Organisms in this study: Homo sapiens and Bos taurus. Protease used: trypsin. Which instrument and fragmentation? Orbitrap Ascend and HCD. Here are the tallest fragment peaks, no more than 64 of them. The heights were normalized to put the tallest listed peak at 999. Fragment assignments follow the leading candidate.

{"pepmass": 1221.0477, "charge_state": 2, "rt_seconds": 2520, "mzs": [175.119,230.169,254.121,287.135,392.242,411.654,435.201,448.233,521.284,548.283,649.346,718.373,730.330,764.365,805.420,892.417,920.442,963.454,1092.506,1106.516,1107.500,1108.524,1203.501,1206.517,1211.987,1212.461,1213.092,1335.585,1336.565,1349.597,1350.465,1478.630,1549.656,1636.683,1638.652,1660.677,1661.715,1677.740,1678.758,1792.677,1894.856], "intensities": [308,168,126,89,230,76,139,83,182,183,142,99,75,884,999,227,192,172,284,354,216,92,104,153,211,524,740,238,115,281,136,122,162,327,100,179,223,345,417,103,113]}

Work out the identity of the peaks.
mz,ion
175.12,y1+
287.14,y2-NH3+
392.24,b1+
435.20,y3+
521.28,b2+
548.28,y4+
649.35,b3+
718.37,y6+
764.37,b4+
805.42,y7+
892.42,b5+
920.44,y8+
963.45,b6+
1092.51,b7+
1106.52,y10+
1335.59,b9+
1349.60,y12+
1478.63,y13+
1549.66,y14+
1636.68,b12+
1660.68,y15-NH3+
1677.74,y15+

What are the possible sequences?
(+304.21)-SEQDQAENEGEDSAVLMER, high, 99%

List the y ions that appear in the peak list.
y1, y3, y4, y6, y7, y8, y10, y12, y13, y14 and y15.